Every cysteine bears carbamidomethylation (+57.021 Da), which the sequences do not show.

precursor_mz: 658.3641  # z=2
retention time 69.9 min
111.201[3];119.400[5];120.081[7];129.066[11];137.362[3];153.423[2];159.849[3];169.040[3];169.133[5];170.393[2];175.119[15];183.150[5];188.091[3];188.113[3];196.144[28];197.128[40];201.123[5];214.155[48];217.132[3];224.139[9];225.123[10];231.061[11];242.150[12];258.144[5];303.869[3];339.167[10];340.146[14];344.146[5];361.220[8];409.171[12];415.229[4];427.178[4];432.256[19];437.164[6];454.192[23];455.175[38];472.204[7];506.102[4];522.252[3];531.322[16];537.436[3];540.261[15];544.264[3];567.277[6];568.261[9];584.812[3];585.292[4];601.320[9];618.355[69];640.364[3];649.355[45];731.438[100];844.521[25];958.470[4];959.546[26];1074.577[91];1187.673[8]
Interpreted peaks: {"y_1": 175.119, "y_3": 361.220, "y_4": 432.256, "y_5": 531.322, "y_6": 618.355, "y_7": 731.438, "y_8": 844.521, "y_9": 959.546, "y_10": 1074.577, "y_11": 1187.673, "b_2": 242.150, "b_4": 472.204, "b_5": 585.292, "y_4-NH3": 415.229, "y_6-NH3": 601.320, "b_2-H2O": 224.139, "b_2-NH3": 225.123, "b_3-H2O": 339.167, "b_3-NH3": 340.146, "b_4-H2O": 454.192, "b_4-NH3": 455.175, "b_5-H2O": 567.277, "b_5-NH3": 568.261, "a_2": 214.155, "precursor-H2O++": 649.355, "int. LS": 201.123, "int. DD": 231.061, "int. SVA": 258.144, "int. IDD": 344.146}
Sequence: QIDDILSVASVR [0.99]
Mods: none | Elemental formula: C56H98N16O20 | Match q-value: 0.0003 | Protein: Aldo-keto reductase family 1 member A1 (AKR1A1, P14550) | Species: Homo sapiens | Stretches of unproven order: S10-V11

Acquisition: Organism: Homo sapiens. Sample details: material: laser-microdissected kidney biopsy tissue (FFPE); clinical group: idiopathic nephrotic syndrome. Protein digestion was performed with trypsin. Fragmentation by HCD; spectra measured on Orbitrap Exploris 480.